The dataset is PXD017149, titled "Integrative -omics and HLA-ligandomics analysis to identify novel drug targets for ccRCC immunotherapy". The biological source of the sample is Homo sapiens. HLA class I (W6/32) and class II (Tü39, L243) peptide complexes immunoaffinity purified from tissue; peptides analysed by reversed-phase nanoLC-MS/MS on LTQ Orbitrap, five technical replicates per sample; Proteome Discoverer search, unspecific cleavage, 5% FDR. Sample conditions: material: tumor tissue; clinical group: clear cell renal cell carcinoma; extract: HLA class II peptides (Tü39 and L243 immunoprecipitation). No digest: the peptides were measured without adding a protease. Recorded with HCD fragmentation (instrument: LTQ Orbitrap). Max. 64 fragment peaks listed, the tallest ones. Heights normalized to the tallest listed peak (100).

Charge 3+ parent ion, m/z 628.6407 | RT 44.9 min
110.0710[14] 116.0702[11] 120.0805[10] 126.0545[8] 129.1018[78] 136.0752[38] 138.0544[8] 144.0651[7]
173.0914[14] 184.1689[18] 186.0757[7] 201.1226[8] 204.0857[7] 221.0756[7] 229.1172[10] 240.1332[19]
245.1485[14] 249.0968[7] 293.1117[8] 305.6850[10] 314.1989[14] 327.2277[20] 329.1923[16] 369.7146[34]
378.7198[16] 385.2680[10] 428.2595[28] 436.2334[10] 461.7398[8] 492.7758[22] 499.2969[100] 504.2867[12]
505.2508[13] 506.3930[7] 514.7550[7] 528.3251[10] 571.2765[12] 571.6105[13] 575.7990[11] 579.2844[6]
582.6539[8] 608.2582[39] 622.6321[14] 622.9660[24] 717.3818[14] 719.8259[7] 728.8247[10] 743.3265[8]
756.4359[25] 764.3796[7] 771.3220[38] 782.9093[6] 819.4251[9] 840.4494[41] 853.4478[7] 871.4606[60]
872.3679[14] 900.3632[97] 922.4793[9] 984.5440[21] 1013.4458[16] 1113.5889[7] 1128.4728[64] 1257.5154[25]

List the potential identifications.
1. RGQYCYELDEKAVRPG - very high

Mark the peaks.
136.0752	immonium Y
173.0914	y2
201.1226	internal LD-CO
229.1172	internal LD
293.1117	internal YE
305.6850	y6-NH3²⁺
314.1989	y6²⁺
329.1923	y3
369.7146	y7-H2O²⁺
378.7198	y7²⁺
428.2595	y4
436.2334	y8²⁺
492.7758	y9²⁺
499.2969	y5
505.2508	b4
608.2582	b5
622.6321	precursor-H2O³⁺
622.9660	precursor-NH3³⁺
719.8259	b12-H2O²⁺
728.8247	b12²⁺
743.3265	a6
756.4359	y7
771.3220	b6
853.4478	y8-H2O
871.4606	y8
872.3679	a7
900.3632	b7
984.5440	y9
1013.4458	b8
1113.5889	y10
1128.4728	b9
1257.5154	b10

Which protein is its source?
Vitronectin (VTN, P04004), residues 176 to 191.

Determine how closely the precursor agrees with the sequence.
The theoretical m/z is 628.6405, which gives an error of +0.4 ppm.